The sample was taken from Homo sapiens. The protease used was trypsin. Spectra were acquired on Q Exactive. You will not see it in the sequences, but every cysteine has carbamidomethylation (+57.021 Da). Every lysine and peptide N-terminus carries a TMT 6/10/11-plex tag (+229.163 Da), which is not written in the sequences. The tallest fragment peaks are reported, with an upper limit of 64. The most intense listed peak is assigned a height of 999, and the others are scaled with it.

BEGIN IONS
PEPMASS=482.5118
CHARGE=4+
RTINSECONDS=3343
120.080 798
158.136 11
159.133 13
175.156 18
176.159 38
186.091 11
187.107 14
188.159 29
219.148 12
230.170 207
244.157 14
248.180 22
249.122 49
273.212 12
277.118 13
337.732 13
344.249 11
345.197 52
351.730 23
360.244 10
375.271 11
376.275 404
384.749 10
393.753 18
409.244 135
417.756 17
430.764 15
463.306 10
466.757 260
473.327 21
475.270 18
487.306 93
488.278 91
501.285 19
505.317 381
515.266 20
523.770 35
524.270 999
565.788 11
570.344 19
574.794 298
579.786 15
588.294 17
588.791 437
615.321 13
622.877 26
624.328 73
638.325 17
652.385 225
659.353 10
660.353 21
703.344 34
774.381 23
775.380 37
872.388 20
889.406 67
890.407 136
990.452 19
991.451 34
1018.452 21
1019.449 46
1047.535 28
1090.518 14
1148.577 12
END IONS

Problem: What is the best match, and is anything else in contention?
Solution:
#1 DKDDDEVFEK	99%

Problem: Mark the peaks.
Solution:
ion	m/z
imm F	120.08
cleaved tag	230.17
y2-H2O++	244.16
FE-CO internal	249.12
FE internal	277.12
b1+	345.20
b2++	351.73
y1+	376.28
b3++	409.24
b4++	466.76
y2-H2O+	487.31
y2+	505.32
b5-H2O++	515.27
b5++	524.27
b6-H2O++	579.79
b6++	588.79
b7++	638.33
y3+	652.39
b8-NH3++	703.34
b5+	1047.54